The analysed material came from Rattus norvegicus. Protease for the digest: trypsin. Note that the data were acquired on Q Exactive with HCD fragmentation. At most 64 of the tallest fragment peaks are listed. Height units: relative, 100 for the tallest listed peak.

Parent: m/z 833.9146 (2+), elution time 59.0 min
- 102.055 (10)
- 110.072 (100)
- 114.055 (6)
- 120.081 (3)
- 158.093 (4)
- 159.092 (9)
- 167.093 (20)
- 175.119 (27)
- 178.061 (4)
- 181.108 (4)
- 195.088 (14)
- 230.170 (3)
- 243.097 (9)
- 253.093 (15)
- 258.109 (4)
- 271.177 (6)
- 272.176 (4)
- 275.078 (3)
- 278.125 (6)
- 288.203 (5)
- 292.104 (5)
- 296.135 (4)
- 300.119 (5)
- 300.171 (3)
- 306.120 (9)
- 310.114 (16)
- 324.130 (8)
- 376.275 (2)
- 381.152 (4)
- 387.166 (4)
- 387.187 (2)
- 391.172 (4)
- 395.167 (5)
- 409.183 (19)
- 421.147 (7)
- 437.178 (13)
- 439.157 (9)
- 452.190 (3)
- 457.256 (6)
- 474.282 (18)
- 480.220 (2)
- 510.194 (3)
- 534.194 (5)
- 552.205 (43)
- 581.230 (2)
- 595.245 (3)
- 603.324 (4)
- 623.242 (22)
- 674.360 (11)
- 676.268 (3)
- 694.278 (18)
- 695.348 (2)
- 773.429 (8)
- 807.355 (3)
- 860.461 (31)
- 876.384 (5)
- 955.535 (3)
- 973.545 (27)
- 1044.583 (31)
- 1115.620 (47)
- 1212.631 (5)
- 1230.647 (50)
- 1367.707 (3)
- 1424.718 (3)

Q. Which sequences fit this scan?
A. (+42.01)-AEGHDAALSVAEWLR - secure, 99%

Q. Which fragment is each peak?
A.
* 175.119 = y1
* 288.203 = y2
* 474.282 = y3
* 603.324 = y4
* 674.360 = y5
* 773.429 = y6
* 860.461 = y7
* 973.545 = y8
* 1044.583 = y9
* 1115.620 = y10
* 1230.647 = y11
* 1367.707 = y12
* 1424.718 = y13
* 114.055 = b1
* 243.097 = b2
* 300.119 = b3
* 437.178 = b4
* 552.205 = b5
* 623.242 = b6
* 694.278 = b7
* 807.355 = b8
* 158.093 = y1-NH3
* 271.177 = y2-NH3
* 457.256 = y3-NH3
* 955.535 = y8-H2O
* 1212.631 = y11-H2O
* 534.194 = b5-H2O
* 676.268 = b7-H2O
* 876.384 = b9-H2O
* 409.183 = a4
* 595.245 = a6
* 167.093 = int GH-CO
* 195.088 = int GH
* 253.093 = int HD
* 258.109 = int DAA
* 272.176 = int WL-CO
* 300.171 = int WL
* 306.120 = int EGH-H2O
* 310.114 = int GHD
* 324.130 = int EGH
* 381.152 = int GHDA
* 387.166 = int AEW
* 387.187 = int SVAE
* 395.167 = int HDAA
* 439.157 = int EGHD
* 102.055 = imm. E
* 110.072 = imm. H
* 159.092 = imm. W

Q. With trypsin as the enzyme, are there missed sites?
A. The peptide contains none.

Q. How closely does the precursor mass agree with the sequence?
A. We calculate m/z 833.9128, so the error is +2.1 ppm.

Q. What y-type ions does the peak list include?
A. y1, y2, y3, y4, y5, y6, y7, y8, y9, y10, y11, y12 and y13.

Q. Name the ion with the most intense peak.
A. The identity of the m/z 110.072 peak is imm. H: the immonium ion of histidine.